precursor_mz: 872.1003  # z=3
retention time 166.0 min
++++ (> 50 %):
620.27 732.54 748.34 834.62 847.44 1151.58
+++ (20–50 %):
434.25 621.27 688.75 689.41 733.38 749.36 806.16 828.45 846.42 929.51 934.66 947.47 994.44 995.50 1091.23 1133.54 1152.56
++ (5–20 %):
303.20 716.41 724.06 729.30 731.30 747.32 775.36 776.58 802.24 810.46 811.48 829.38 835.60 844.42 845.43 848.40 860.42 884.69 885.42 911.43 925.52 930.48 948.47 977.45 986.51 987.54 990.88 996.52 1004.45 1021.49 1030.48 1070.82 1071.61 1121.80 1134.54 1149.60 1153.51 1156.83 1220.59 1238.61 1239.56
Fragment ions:
| m/z | ion |
|---|---|
| 303.20 | y2 |
| 434.25 | y3 |
| 620.27 | y4 |
| 748.34 | y5 |
| 847.44 | y6 |
| 994.44 | y7 |
| 688.75 | y11++ |
| 732.54 | y12++ |
| 806.16 | y13++ |
| 834.62 | y14++ |
| 885.42 | y15++ |
| 934.66 | y16++ |
| 1121.80 | y19++ |
| 747.32 | b7 |
| 846.42 | b8 |
| 947.47 | b9 |
| 1004.45 | b10 |
| 1151.58 | b11 |
| 1238.61 | b12 |
| 1091.23 | b20++ |
| 1156.83 | b21++ |
| 731.30 | y5-NH3 |
| 977.45 | y7-NH3 |
| 729.30 | b7-H2O |
| 828.45 | b8-H2O |
| 986.51 | b10-H2O |
| 1133.54 | b11-H2O |
| 1220.59 | b22++ or b12-H2O |
| 621.27 | y4 13C |
| 749.36 | y5 13C |
| 848.40 | y6 13C |
| 948.47 | b9 13C |
| 995.50 | y7 13C |
| 1134.54 | b11-H2O 13C |
| 1152.56 | b11 13C |
| 1239.56 | b12 13C |
Peptide call: SATITC(+57.02)LVTGFSPADVFVQWMQR - secure, 99%
Modified residues: carbamidomethylation on C6
Mass error: +2.7 ppm
Share of listed intensity explained: 74%
Bonds covered: 13 of 22
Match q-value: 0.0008
Precursor neutral mass: 2613.279 Da
Termini: one end was not made by the enzyme
Order taken from the database: S1-I4, T5-L7, P13-V16, Q22-R23

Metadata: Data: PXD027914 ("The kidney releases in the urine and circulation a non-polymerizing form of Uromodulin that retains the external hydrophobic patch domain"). Material from Homo sapiens was analysed. Conditions of this sample: method: Orbitrap Fusion Lumos, trypsin digest, CID. The protein sample was treated with trypsin for digestion. Fragmentation mode: CID. MS2 resolution: low (0.5 m/z tolerance).